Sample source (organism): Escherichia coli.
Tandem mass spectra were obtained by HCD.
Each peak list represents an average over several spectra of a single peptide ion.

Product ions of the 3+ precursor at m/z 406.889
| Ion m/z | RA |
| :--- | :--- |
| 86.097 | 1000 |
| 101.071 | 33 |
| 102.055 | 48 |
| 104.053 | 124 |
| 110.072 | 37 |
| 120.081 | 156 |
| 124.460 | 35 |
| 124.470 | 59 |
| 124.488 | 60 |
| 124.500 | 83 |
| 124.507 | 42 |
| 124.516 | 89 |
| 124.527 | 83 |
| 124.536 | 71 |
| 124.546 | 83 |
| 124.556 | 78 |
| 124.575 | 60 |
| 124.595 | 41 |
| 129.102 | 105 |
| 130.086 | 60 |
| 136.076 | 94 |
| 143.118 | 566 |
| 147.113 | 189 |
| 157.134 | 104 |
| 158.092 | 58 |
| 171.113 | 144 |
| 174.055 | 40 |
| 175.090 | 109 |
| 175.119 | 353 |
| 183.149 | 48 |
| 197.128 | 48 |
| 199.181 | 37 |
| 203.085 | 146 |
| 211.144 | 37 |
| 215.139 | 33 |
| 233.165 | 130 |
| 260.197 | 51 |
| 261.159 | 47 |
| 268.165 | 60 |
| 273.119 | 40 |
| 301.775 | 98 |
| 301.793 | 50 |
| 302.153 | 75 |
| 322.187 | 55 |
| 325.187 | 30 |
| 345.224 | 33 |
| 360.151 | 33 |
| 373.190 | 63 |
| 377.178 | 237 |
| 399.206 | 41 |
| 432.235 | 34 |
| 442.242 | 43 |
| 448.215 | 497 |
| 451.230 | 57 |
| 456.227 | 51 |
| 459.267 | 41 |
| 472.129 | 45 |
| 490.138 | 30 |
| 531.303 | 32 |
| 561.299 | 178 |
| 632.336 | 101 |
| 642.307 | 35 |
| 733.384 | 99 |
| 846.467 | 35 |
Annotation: 175.119 is y1 | 377.178 is y3 | 448.215 is y4 | 561.299 is y5 | 632.336 is y6 | 733.384 is y7 | 846.467 is y8 | 171.113 is b2 | 302.153 is b3 | 373.190 is b4 | 158.092 is y1-NH3 | 273.119 is y2-NH3 | 360.151 is y3-NH3 | 143.118 is a2 | 175.090 is int(MA-CO) | 197.128 is int(LT-H2O) | 203.085 is int(MA) | 215.139 is int(LT) | 86.097 is immonium L/I | 104.053 is immonium M
Putative IDs:
1) AVMALTALASDR	0.99
Formula: C51H91N15O17S
Calculated mass: 1217.6438 Da
Intensity explained: 59%
Stretches of unproven order: A1-V2, S10-D11